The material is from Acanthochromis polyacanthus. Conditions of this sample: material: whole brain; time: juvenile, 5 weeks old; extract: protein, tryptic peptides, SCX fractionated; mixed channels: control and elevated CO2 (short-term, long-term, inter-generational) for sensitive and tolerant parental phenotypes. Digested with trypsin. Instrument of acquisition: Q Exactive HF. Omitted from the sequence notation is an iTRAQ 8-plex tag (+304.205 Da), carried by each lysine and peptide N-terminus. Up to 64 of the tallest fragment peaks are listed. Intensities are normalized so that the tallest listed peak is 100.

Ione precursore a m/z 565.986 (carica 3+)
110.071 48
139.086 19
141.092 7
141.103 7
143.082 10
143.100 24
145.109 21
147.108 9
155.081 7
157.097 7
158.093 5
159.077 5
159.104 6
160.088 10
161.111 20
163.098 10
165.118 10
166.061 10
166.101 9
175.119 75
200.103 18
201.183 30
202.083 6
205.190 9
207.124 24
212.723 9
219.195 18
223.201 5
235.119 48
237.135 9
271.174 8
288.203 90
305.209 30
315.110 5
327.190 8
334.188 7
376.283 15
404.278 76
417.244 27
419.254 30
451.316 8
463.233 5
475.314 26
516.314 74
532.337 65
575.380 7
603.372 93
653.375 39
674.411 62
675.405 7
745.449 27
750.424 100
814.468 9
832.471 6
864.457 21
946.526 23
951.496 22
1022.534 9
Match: VAGAAASNPHVEIR
How sure: 99%
PTMs: only the fixed ones | Formula: C66[13C]7H122N23[15N]O22 | Calculated monoisotopic mass: 1694.9371 Da | Intensity explained: 78% | Cleavages seen: 13 of 13 | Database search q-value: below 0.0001 | Precursor neutral mass: 1694.936 Da | Order taken from the database: none
Fragment matches: 110.071 [imm(H)] | 143.082 [internal AA] | 158.093 [y1-NH3] | 159.077 [internal AS] | 175.119 [y1] | 200.103 [internal AGA] | 202.083 [internal SN] | 207.124 [internal PH-CO] | 235.119 [internal PH] | 237.135 [internal HV] | 271.174 [y2-NH3] | 288.203 [y2] | 305.209 [tag ion] | 327.190 [y5²⁺] | 334.188 [internal PHV] | 376.283 [a1] | 404.278 [b1] | 417.244 [y3] | 475.314 [b2] | 516.314 [y4] | 532.337 [b3] | 575.380 [a4] | 603.372 [b4] | 653.375 [y5] | 674.411 [b5] | 745.449 [b6] | 750.424 [y6] | 814.468 [b7-H2O] | 832.471 [b7] | 864.457 [y7] | 946.526 [b8] | 951.496 [y8] | 1022.534 [y9]